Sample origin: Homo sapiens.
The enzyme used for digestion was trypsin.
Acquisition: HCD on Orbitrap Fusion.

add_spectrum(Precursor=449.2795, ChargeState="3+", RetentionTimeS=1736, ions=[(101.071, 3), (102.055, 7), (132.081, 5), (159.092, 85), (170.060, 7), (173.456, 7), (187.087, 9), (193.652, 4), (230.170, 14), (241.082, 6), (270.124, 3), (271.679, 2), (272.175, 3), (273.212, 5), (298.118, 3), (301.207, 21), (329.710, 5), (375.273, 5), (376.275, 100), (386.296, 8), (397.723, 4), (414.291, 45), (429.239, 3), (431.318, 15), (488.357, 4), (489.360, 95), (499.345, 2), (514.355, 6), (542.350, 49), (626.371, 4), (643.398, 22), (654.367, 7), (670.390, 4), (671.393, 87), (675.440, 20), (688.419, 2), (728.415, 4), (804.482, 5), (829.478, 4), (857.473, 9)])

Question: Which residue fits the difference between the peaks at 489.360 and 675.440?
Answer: Here the gap is 186.080, a match for tryptophan (W) with its residue mass of 186.079.

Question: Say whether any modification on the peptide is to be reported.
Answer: Affirmative: a TMT 6/10/11-plex tag on the N-terminus and a TMT 6/10/11-plex tag on K7.

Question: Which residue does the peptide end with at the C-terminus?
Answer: Lysine, K.

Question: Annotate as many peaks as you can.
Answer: y1 (376.28), y2 (489.36), y3 (675.44), y4 (804.48), b1 (301.21), b2 (414.29), b3 (542.35), b4 (671.39), b5 (857.47), y3-NH3 2+ (329.71), b4-NH3 (654.37), a1 (273.21), a2 (386.30), a3 (514.36), a4 (643.40), a5 (829.48), imm Q (101.07), imm E (102.06), imm W (159.09), whole tag (230.17)

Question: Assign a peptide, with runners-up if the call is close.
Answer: {"(tmt)-AIQEWLK(tmt)": "very strong, 99%"}